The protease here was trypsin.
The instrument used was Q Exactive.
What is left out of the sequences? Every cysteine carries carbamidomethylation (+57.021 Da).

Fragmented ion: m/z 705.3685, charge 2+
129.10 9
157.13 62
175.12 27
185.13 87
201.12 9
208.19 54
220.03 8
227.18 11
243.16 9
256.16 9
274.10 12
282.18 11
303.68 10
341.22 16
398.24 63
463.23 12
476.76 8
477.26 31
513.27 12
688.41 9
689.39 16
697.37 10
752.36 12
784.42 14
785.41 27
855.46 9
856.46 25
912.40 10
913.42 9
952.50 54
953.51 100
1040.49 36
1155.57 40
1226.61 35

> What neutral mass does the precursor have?
1408.722 Da, found by subtracting 1.00728 from the m/z and multiplying the difference by 2.

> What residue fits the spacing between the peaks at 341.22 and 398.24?
Here the gap is 57.02, a match for glycine (G) with its residue mass of 57.02.

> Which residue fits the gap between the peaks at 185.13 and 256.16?
Peak-to-peak difference 71.03; matches alanine (A), residue mass 71.04.

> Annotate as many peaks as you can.
  341.22 y3+
  398.24 y4+
  784.42 y8+
  855.46 y9+
  952.50 y10+
  476.76 y10++
  185.13 b2+
  256.16 b3+
  129.10 y1-H2O+
  157.13 a2+
  274.10 ADS internal

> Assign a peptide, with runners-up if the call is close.
LAADSPASALDGPPK, near certain, 99%

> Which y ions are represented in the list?
y3, y4, y8, y9 and y10.